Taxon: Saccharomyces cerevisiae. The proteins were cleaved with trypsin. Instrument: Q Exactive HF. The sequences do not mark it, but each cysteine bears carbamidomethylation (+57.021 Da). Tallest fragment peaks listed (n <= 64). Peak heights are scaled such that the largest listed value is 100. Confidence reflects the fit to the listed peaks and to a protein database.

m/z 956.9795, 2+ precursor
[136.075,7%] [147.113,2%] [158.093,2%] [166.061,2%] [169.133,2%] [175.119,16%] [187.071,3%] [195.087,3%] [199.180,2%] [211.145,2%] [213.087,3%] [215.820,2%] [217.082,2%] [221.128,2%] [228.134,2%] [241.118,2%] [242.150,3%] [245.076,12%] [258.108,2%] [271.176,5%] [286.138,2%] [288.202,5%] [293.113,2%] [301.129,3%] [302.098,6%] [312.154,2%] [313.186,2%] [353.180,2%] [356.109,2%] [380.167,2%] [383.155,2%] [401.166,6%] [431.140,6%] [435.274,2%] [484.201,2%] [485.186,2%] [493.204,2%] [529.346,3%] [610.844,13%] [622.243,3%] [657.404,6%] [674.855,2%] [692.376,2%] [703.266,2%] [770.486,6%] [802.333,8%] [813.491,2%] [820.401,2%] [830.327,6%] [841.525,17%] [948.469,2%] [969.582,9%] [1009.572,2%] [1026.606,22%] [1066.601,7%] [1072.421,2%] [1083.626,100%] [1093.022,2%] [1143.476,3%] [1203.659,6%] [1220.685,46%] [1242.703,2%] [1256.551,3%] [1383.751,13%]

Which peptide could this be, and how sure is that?
VGEDEYHGGQALQQLIR - 0.99

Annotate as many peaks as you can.
* 136.075 = immonium Y
* 158.093 = y1-NH3
* 175.119 = y1
* 187.071 = int(GE)
* 195.087 = int(HG)
* 217.082 = int(ED-CO)
* 242.150 = int(LQ)
* 245.076 = int(ED)
* 271.176 = y2-NH3
* 286.138 = b3
* 288.202 = y2
* 293.113 = int(EY)
* 301.129 = int(YH)
* 302.098 = int(GED)
* 313.186 = int(QAL)
* 380.167 = int(HGGQ)
* 383.155 = b4-H2O
* 401.166 = b4
* 431.140 = int(GEDE)
* 529.346 = y4
* 610.844 = y11²⁺
* 657.404 = y5
* 692.376 = y12²⁺
* 770.486 = y6
* 802.333 = a7
* 830.327 = b7
* 841.525 = y7
* 948.469 = p-NH3²⁺
* 969.582 = y8
* 1009.572 = y9-NH3
* 1026.606 = y9
* 1066.601 = y10-NH3
* 1083.626 = y10
* 1143.476 = b11
* 1203.659 = y11-NH3
* 1220.685 = y11
* 1256.551 = b12
* 1383.751 = y12

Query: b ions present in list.
b3, b4, b7, b11 and b12.

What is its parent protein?
Ribosome-associated complex subunit SSZ1 (SSZ1, P38788), residues 45 to 61.